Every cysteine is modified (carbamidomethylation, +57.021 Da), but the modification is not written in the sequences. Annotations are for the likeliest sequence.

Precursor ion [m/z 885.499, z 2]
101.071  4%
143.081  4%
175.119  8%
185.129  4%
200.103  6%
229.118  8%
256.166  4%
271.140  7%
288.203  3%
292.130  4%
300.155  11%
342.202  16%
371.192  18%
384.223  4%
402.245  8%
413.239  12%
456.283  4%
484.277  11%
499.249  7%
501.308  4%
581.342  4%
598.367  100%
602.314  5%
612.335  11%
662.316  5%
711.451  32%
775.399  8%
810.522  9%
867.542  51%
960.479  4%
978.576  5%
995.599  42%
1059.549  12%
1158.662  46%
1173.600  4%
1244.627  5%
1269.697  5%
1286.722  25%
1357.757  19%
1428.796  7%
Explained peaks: y(1) 175.119 | y(2) 288.203 | y(3) 402.245 | y(5) 598.367 | y(6) 711.451 | y(7) 810.522 | y(8) 867.542 | y(9) 995.599 | y(10) 1158.662 | y(11) 1286.722 | y(12) 1357.757 | y(13) 1428.796 | b(2) 229.118 | b(3) 342.202 | b(4) 413.239 | b(5) 484.277 | b(6) 612.335 | b(7) 775.399 | b(9) 960.479 | b(10) 1059.549 | y(5)-17 581.342 | y(9)-17 978.576 | a(5) 456.283 | int(AA) 143.081 | int(IA) 185.129 | int(AQ) 200.103 | int(IAA) 256.166 | int(AAQ) 271.140 | int(QY) 292.130 | int(DIA) 300.155 | int(DIAA) 371.192 | int(IAAQ) 384.223 | Imm-Q 101.071
Peptide call: LDIAAQYQGVIPVNIR (prob. 0.99)
Modifications: none
Elemental formula: C80H132N22O23
Theoretical neutral mass: 1768.9836 Da
Share of listed intensity explained: 93%
Cleavages seen: 13 of 15
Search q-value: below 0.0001
Residues the ladder does not order: L1-D2, P12-V13

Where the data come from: The protease used was trypsin. Fragmentation: HCD; instrument: Orbitrap Exploris 480.